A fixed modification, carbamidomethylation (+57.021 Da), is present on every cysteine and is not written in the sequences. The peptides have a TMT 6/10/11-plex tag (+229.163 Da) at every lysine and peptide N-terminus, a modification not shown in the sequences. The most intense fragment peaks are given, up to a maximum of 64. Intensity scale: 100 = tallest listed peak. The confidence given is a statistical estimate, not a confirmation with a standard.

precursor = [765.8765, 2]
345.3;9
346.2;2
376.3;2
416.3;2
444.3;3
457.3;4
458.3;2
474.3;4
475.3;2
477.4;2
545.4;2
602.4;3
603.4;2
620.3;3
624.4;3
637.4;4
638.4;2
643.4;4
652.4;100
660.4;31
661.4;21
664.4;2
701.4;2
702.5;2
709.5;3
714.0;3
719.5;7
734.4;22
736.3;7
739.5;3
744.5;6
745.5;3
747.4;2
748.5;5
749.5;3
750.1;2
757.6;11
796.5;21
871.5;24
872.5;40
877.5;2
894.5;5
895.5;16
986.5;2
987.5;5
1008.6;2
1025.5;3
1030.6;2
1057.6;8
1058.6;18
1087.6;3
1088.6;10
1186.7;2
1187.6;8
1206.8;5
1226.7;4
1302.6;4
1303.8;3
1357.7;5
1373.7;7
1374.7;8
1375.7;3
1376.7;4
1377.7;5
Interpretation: DVTDSFYPAMR
Posterior probability: 99%
PTMs: only the fixed ones
Theoretical neutral mass: 1529.7387 Da
Precursor mass error: -0.2 ppm
Share of listed intensity explained: 23%
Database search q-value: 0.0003
Species: Homo sapiens
Measured neutral mass: 1529.738 Da
Marked peaks: b4 (660.4) | y7 (871.5) | b1 (345.3) | b7 (1057.6) | a5 (719.5) | b6 (894.5) | y4-NH3 (457.3) | y4 (474.3) | y5 (637.4) | y5-NH3 (620.3) | b2 (444.3) | y9 (1087.6) | b3 (545.4) | b5 (747.4) | y8 (986.5) | a2 (416.3) | y5 13C (638.4) | y4 13C (475.3)

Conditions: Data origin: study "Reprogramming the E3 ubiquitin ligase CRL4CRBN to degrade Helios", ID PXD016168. The sample originates from Homo sapiens. The proteins underwent trypsin digestion. Fragmentation by CID; spectra measured on Orbitrap Fusion Lumos. The fragment scans are low resolution (about ±0.5 m/z).